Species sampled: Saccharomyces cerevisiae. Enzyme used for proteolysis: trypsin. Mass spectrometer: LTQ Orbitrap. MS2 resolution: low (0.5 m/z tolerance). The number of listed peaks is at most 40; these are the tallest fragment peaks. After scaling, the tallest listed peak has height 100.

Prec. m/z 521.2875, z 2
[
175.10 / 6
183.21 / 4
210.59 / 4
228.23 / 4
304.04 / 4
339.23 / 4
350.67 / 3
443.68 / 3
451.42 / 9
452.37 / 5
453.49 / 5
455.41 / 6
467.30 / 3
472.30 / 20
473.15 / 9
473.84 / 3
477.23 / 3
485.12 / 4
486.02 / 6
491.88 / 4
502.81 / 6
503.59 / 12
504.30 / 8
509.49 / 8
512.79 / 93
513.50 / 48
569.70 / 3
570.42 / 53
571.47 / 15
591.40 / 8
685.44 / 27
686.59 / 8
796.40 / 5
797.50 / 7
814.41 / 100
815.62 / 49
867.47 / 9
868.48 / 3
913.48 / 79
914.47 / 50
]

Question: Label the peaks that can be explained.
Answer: 175.10 [y1 +R]; 513.50 [y4 +PKL]; 570.42 [y5 +G]; 685.44 [y6 +D]; 913.48 [y8 +LD]; 472.30 [b5]; 867.47 [b9]; 339.23 [b4-H2O]; 571.47 [y5 isotope]; 686.59 [y6 isotope]; 868.48 [b9 isotope]; 914.47 [y8 isotope]

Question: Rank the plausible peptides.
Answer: GALDDGPKLR, probability 0.98

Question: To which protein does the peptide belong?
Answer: HAT complex component (NTO1, A6ZWS4), residues 4 to 13.

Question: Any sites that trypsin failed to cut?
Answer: 1, C-terminal to K8.

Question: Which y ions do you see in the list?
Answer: y1, y4, y5, y6 and y8.

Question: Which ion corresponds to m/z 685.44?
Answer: The ion observed at m/z 685.44 is y6. It represents the last 6 residues (DGPKLR), charge 1+.